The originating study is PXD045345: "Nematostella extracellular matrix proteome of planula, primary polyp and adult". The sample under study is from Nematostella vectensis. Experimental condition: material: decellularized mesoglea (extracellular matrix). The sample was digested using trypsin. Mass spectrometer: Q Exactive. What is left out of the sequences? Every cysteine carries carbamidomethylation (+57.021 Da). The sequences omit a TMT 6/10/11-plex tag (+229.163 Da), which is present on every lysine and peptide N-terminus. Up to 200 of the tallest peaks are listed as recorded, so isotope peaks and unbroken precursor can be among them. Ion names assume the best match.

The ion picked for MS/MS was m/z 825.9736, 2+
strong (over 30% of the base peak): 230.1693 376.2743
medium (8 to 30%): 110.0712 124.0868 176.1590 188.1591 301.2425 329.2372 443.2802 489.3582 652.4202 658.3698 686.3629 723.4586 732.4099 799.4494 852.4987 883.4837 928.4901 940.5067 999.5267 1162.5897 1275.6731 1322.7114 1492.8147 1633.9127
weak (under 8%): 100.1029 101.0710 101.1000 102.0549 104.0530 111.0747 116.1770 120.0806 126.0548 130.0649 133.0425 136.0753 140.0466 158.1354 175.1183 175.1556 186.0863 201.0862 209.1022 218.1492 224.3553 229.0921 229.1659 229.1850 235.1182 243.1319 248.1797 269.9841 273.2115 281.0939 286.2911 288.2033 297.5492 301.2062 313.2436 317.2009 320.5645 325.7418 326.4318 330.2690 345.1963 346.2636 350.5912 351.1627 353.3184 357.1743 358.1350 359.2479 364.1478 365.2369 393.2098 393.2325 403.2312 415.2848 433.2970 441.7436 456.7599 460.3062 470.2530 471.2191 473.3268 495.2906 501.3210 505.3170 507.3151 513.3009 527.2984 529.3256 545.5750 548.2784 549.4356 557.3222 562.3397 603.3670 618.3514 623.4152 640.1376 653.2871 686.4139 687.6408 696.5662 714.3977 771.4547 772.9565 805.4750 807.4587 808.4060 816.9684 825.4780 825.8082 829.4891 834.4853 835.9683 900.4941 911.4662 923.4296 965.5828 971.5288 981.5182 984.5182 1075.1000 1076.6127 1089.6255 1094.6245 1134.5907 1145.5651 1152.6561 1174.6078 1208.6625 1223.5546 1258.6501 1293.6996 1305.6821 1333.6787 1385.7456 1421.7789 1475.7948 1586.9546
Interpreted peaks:
* 376.2743 = y1 +K
* 489.3582 = y2 +L
* 652.4202 = y3 +Y
* 723.4586 = y4 +A
* 852.4987 = y5 +E
* 965.5828 = y6 +I
* 1094.6245 = y7 +E
* 1208.6625 = y8 +N
* 1322.7114 = y9 +N
* 329.2372 = b1 +V
* 443.2802 = b2 +N
* 557.3222 = b3 +N
* 686.3629 = b4 +E
* 799.4494 = b5 +I
* 928.4901 = b6 +E
* 999.5267 = b7 +A
* 1162.5897 = b8 +Y
* 1275.6731 = b9 +L
* 359.2479 = y1-17
* 834.4853 = y5-18
* 1076.6127 = y7-18
* 1305.6821 = y9-17
* 911.4662 = b6-17
* 981.5182 = b7-18
* 1145.5651 = b8-17
* 1258.6501 = b9-17
* 301.2425 = a1
* 415.2848 = a2
* 529.3256 = a3
* 658.3698 = a4
* 771.4547 = a5
* 900.4941 = a6
* 971.5288 = a7
* 1134.5907 = a8
* 816.9684 = precursor-18(2+)
* 201.0862 = int EA
* 229.0921 = int NN
* 243.1319 = int EI
* 357.1743 = int NEI
* 358.1350 = int NNE
* 364.1478 = int EAY
* 471.2191 = int NNEI
* 102.0549 = E immonium
* 136.0753 = Y immonium
* 230.1693 = whole tag
Candidates:
1. VNNEIEAYLK	very strong
Chemical formula: C69[13C]8H125N15[15N]2O22 | Monoisotopic mass: 1649.9394 Da | Protein's organism: Nematostella vectensis | Measured neutral mass: 1649.933 Da | Order taken from the database: none